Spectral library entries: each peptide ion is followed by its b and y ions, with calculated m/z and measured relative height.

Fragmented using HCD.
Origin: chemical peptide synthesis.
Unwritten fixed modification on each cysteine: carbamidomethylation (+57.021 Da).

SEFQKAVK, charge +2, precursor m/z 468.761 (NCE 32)
- 147.113 (470) "y1"
- 217.082 (749) "b2"
- 246.181 (160) "y2"
- 317.218 (210) "y3"
- 360.724 (450) "y6^2"
- 364.150 (90) "b3"
- 425.245 (120) "y7^2"
- 445.313 (310) "y4"
- 492.209 (70) "b4"
- 573.372 (280) "y5"
- 691.341 (250) "b6"
- 720.440 (999) "y6"
- 790.409 (80) "b7"

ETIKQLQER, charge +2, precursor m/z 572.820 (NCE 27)
- 175.119 (157) "y1"
- 231.098 (196) "b2"
- 304.162 (78) "y2"
- 344.182 (39) "b3"
- 401.233 (411) "y6^2"
- 432.220 (176) "y3"
- 457.775 (431) "y7^2"
- 472.277 (39) "b4"
- 508.298 (274) "y8^2"
- 545.304 (470) "y4"
- 600.335 (78) "b5"
- 673.363 (999) "y5"
- 713.419 (39) "b6"
- 801.458 (646) "y6"
- 841.478 (20) "b7"
- 914.542 (215) "y7"
- 970.520 (39) "b8"

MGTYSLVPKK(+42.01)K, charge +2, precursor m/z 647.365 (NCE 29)
- 147.113 (70) "y1"
- 189.069 (80) "b2"
- 290.117 (220) "b3"
- 317.218 (170) "y2"
- 421.279 (40) "y7^2"
- 445.313 (40) "y3"
- 453.180 (20) "b4"
- 502.811 (130) "y8^2"
- 540.212 (20) "b5"
- 542.366 (999) "y4"
- 553.334 (120) "y9^2"
- 581.845 (160) "y10^2"
- 641.434 (280) "y5"
- 653.296 (40) "b6"
- 752.365 (30) "b7"
- 754.519 (170) "y6"
- 841.551 (430) "y7"
- 1004.614 (160) "y8"
- 1105.662 (20) "y9"
- 1147.618 (30) "b10"
- 1162.683 (60) "y10"

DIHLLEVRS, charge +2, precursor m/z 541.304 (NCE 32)
- 229.118 (30) "b2"
- 262.151 (30) "y2"
- 361.219 (260) "y3"
- 366.177 (619) "b3"
- 427.248 (999) "y7^2"
- 479.261 (140) "b4"
- 483.790 (80) "y8^2"
- 488.782 (60) "b8^2"
- 490.262 (170) "y4"
- 592.345 (60) "b5"
- 603.346 (759) "y5"
- 716.430 (939) "y6"
- 721.388 (40) "b6"
- 853.489 (260) "y7"

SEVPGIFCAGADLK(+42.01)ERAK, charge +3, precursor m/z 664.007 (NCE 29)
- 147.113 (10) "y1"
- 217.082 (390) "b2"
- 316.150 (50) "b3"
- 374.251 (10) "y3"
- 393.745 (10) "y6^2"
- 503.294 (10) "y4"
- 630.822 (40) "y11^2"
- 673.399 (20) "y5"
- 704.356 (130) "y12^2"
- 760.898 (40) "y13^2"
- 786.483 (30) "y6"
- 789.409 (140) "y14^2"
- 837.935 (999) "y15^2"
- 887.469 (70) "y16^2"
- 901.510 (20) "y7"
- 972.547 (10) "y8"
- 1029.569 (50) "y9"
- 1100.606 (40) "y10"
- 1260.636 (30) "y11"
- 1407.705 (20) "y12"

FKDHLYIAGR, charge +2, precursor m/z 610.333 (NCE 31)
- 175.119 (440) "y1"
- 276.171 (250) "b2"
- 303.178 (220) "y3"
- 391.198 (260) "b3"
- 415.238 (250) "y7^2"
- 416.262 (290) "y4"
- 472.751 (470) "y8^2"
- 528.257 (210) "b4"
- 536.799 (619) "y9^2"
- 579.325 (989) "y5"
- 641.341 (250) "b5"
- 692.409 (649) "y6"
- 829.468 (549) "y7"
- 944.495 (999) "y8"
- 988.525 (120) "b8"

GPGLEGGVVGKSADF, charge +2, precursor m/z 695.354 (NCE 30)
- 155.081 (320) "b2"
- 166.086 (20) "y1"
- 212.103 (999) "b3"
- 281.113 (30) "y2"
- 325.187 (559) "b4"
- 454.230 (410) "b5"
- 511.251 (100) "b6"
- 568.273 (90) "b7"
- 666.843 (200) "y14^2"
- 667.341 (390) "b8"
- 723.367 (519) "y7"
- 822.436 (150) "y8"
- 823.431 (50) "b10"
- 879.457 (260) "y9"
- 936.479 (969) "y10"
- 1065.521 (719) "y11"
- 1178.605 (100) "y12"
- 1235.627 (200) "y13"

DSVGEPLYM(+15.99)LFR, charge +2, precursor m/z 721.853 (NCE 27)
- 175.119 (40) "y1"
- 203.066 (60) "b2"
- 302.135 (50) "b3"
- 322.187 (30) "y2"
- 359.156 (100) "b4"
- 478.257 (280) "y7^2"
- 488.199 (120) "b5"
- 582.307 (30) "y4"
- 620.823 (40) "y10^2"
- 745.370 (80) "y5"
- 858.454 (30) "y6"
- 955.507 (999) "y7"
- 1084.550 (90) "y8"
- 1141.571 (370) "y9"
- 1240.639 (20) "y10"

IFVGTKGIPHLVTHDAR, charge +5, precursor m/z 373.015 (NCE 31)
- 175.119 (130) "y1"
- 246.156 (999) "y2"
- 249.625 (140) "y4^2"
- 261.160 (50) "b2"
- 300.148 (150) "y5^2"
- 316.839 (80) "y8^3"
- 323.700 (30) "b6^2"
- 349.189 (180) "y9^3"
- 349.683 (80) "y6^2"
- 361.183 (270) "y3"
- 405.891 (10) "y11^3"
- 406.225 (180) "y7^2"
- 448.590 (90) "y12^3"
- 455.275 (30) "b13^3"
- 457.279 (120) "b9^2"
- 474.754 (310) "y8^2"
- 482.272 (40) "y13^3"
- 498.242 (210) "y4"
- 501.279 (190) "y14^3"
- 518.297 (40) "b5"
- 523.281 (659) "y9^2"
- 525.808 (20) "b10^2"
- 534.302 (50) "y15^3"
- 579.823 (20) "y10^2"
- 599.290 (649) "y5"
- 608.333 (180) "y11^2"
- 672.381 (110) "y12^2"
- 698.358 (719) "y6"
- 703.414 (40) "b7"
- 722.905 (20) "y13^2"
- 751.415 (20) "y14^2"
- 811.442 (430) "y7"
- 948.501 (70) "y8"
- 1045.554 (90) "y9"

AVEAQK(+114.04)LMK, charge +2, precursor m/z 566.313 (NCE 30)
- 147.113 (180) "y1"
- 171.113 (559) "b2"
- 278.153 (160) "y2"
- 300.155 (170) "b3"
- 371.193 (60) "b4"
- 381.221 (10) "y5^2"
- 391.237 (110) "y3"
- 416.739 (30) "y6^2"
- 481.260 (90) "y7^2"
- 499.251 (20) "b5"
- 530.795 (80) "y8^2"
- 633.375 (180) "y4"
- 741.389 (20) "b6"
- 761.434 (220) "y5"
- 832.471 (529) "y6"
- 854.473 (20) "b7"
- 961.514 (999) "y7"
- 985.514 (30) "b8"
- 1060.582 (10) "y8"

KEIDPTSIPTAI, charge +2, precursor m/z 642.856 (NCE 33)
- 132.102 (220) "y1"
- 203.139 (290) "y2"
- 258.145 (40) "b2"
- 304.187 (90) "y3"
- 371.229 (140) "b3"
- 401.239 (799) "y4"
- 486.256 (350) "b4"
- 491.266 (20) "b9^2"
- 514.324 (20) "y5"
- 583.309 (20) "b5"
- 684.356 (90) "b6"
- 771.388 (340) "b7"
- 884.472 (999) "b8"
- 1082.573 (80) "b10"
- 1153.610 (60) "b11"

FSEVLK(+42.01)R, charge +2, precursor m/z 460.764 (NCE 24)
- 175.119 (120) "y1"
- 235.108 (460) "b2"
- 279.192 (10) "y4^2"
- 343.713 (30) "y5^2"
- 345.224 (210) "y2"
- 364.150 (200) "b3"
- 387.229 (60) "y6^2"
- 458.309 (629) "y3"
- 463.219 (80) "b4"
- 557.377 (589) "y4"
- 576.303 (10) "b5"
- 686.420 (999) "y5"
- 773.452 (729) "y6"

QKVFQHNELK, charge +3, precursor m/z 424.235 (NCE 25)
- 147.113 (510) "y1"
- 260.197 (847) "y2"
- 320.674 (217) "y5^2"
- 356.229 (22) "b3"
- 384.711 (87) "b6^2"
- 389.239 (54) "y3"
- 441.733 (22) "b7^2"
- 458.238 (652) "y7^2"
- 503.282 (554) "y4"
- 506.254 (163) "b8^2"
- 507.772 (999) "y8^2"
- 562.796 (261) "b9^2"
- 571.819 (239) "y9^2"
- 640.341 (500) "y5"
- 768.415 (119) "b6"
- 915.468 (43) "y7"

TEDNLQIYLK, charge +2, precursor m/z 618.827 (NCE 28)
- 147.113 (210) "y1"
- 231.098 (549) "b2"
- 260.197 (160) "y2"
- 346.124 (130) "b3"
- 423.260 (310) "y3"
- 460.167 (60) "b4"
- 536.344 (210) "y4"
- 568.303 (20) "y9^2"
- 573.251 (80) "b5"
- 664.403 (310) "y5"
- 701.310 (30) "b6"
- 777.487 (170) "y6"
- 814.394 (20) "b7"
- 891.530 (210) "y7"
- 977.457 (20) "b8"
- 1006.557 (999) "y8"
- 1135.599 (60) "y9"